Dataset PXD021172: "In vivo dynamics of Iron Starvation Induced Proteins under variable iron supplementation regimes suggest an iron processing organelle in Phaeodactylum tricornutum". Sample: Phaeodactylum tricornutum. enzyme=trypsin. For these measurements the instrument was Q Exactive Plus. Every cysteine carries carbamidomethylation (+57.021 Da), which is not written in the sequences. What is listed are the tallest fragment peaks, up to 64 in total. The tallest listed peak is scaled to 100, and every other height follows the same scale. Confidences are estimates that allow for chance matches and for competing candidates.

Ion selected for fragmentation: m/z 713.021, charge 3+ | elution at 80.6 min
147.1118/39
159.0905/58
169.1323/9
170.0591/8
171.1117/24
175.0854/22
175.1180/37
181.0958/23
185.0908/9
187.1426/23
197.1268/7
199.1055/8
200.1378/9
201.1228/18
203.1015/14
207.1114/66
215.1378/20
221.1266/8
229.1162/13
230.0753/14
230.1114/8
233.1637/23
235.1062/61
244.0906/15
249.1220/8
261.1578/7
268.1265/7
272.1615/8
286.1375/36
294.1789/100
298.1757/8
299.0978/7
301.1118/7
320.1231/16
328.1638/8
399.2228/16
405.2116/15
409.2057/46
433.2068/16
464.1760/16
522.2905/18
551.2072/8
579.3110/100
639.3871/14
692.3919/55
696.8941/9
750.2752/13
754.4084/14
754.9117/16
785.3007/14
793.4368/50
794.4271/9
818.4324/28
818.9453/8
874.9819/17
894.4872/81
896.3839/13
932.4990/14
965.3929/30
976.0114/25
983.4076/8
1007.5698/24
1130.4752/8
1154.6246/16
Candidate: YANDSFSPTFITTIGIDFK
Chance of being right: 0.99
Competing matches: n/a
Mods: none
Source protein: Ras-related protein Rab-1 (PTTT1_LOCUS31485, A0A8J9SAD2)
Residues: 33-51
Protein's organism: Phaeodactylum tricornutum
Observed mass: 2136.041 Da
Order not fixed by the main ion series: Y1-A2, N3-D4, F6-S7, P8-T9
Fragment ions: 147.11 [y1], 171.11 [internal-IG], 181.10 [internal-PT-H2O], 185.09 [internal-SP], 187.14 [internal-IT-CO], 197.13 [internal-IT-H2O], 199.11 [internal-PT], 201.12 [internal-ID-CO], 203.10 [internal-TT], 207.11 [a2], 215.14 [internal-IT], 221.13 [internal-TF-CO], 229.12 [internal-ID], 230.08 [internal-ND], 233.16 [internal-FI-CO], 235.11 [b2], 249.12 [internal-TF], 261.16 [internal-FI], 268.13 [internal-SPT-H2O], 286.14 [internal-SPT], 294.18 [y2], 301.11 [internal-AND], 399.22 [internal-IGID], 409.21 [y3], 433.21 [internal-FSPT], 464.18 [b4], 522.29 [y4], 551.21 [b5], 579.31 [y5], 692.39 [y6], 785.30 [b7], 793.44 [y7], 894.49 [y8], 965.39 [b9-H2O], 983.41 [b9], 1007.57 [y9], 1130.48 [b10], 1154.62 [y10]